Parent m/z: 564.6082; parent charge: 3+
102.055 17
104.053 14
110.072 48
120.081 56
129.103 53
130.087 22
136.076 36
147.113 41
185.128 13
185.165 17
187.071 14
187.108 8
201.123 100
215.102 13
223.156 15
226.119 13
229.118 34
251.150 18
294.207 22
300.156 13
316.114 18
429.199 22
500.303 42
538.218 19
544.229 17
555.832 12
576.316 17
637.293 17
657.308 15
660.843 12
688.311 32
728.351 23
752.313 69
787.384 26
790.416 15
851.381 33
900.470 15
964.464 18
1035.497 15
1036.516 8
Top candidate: DLADELALVDVM(ox)EDK [almost certain, 99%]
Modifications: oxidation on M12 | Molecular formula: C71H118N16O29S | Theoretical neutral mass: 1690.7971 Da | Protein: L-lactate dehydrogenase A chain (Ldha, P06151) | Position in protein: 43-57 | Measured neutral mass: 1690.803 Da | Order not fixed by the main ion series: D1-L2, D4-E5, M12-D14
What each peak is:
102.055 17 immonium E
104.053 14 immonium M
110.072 48 none
120.081 56 none
129.103 53 y1-H2O
130.087 22 y1-NH3
136.076 36 none
147.113 41 y1
185.128 13 int(LA)
185.165 17 none
187.071 14 int(AD)
187.108 8 int(VD-CO)
201.123 100 a2
215.102 13 int(VD)
223.156 15 none
226.119 13 none
229.118 34 b2
251.150 18 none
294.207 22 none
300.156 13 b3
316.114 18 int(ADE)
429.199 22 int(LADE)
500.303 42 none
538.218 19 y4
544.229 17 b5
555.832 12 none
576.316 17 none
637.293 17 y5
657.308 15 b6
660.843 12 none
688.311 32 y12-NH3²⁺
728.351 23 b7
752.313 69 y6
787.384 26 y7-CH4SO
790.416 15 none
851.381 33 y7
900.470 15 y8-CH4SO
964.464 18 y8
1035.497 15 y9
1036.516 8 none

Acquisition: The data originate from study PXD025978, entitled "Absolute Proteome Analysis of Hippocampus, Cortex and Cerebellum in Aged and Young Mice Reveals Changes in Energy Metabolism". The sample comes from Mus musculus. Conditions of this sample: strain: C57BL/10J; extract: SDS lysate, MED FASP LysC and trypsin digest. Digestion protease: trypsin. Setup: Q Exactive HF, HCD.